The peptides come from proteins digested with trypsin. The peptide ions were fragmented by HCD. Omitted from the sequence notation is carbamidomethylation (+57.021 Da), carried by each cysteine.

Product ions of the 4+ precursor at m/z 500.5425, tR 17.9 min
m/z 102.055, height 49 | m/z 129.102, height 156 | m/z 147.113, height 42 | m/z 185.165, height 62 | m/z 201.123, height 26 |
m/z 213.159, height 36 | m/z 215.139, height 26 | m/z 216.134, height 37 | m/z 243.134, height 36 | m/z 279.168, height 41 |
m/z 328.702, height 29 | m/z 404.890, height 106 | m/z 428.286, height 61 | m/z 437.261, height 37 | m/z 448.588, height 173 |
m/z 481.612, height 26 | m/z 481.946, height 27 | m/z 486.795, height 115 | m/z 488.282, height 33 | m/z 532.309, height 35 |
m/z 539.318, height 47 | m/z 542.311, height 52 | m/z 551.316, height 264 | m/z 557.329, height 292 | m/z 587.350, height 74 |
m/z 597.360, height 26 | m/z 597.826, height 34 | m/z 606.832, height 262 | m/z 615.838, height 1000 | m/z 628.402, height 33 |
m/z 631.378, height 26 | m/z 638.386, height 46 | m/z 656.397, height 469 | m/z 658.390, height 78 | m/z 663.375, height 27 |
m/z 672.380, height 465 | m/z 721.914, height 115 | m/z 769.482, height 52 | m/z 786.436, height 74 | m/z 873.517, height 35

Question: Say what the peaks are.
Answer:
147.113  y1 +K
532.309  y4 +KQE
631.378  y5 +V
873.517  y7 +NK
437.261  y7^2+
486.795  y8^2+ +V
551.316  y9^2+ +E
615.838  y10^2+ +E
672.380  y11^2+ +I
448.588  y11^3+
721.914  y12^2+ +V
481.612  y12^3+
786.436  y13^2+ +E
216.134  b2 +SK
428.286  b4 +LV
557.329  b5 +E
279.168  b5^2+
656.397  b6 +V
328.702  b6^2+
769.482  b7 +I
129.102  y1-H2O
542.311  y9-H2O^2+
606.832  y10-H2O^2+
663.375  y11-H2O^2+
539.318  b5-H2O
638.386  b6-H2O
628.402  a6
185.165  internal LV-CO
213.159  internal LV
215.139  internal IE-CO
243.134  internal IE
102.055  immonium E
481.946  y12^3+ isotope

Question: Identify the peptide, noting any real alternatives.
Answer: SKLVEVIEEVNKVKQEK
Confidence: 0.99
Competing matches: n/a

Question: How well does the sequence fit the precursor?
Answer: +2.4 ppm, based on a calculated m/z of 500.5413.

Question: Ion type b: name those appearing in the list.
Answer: b2, b4, b5, b6 and b7.

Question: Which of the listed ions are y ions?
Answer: y1, y4, y5, y7, y8, y9, y10, y11, y12 and y13.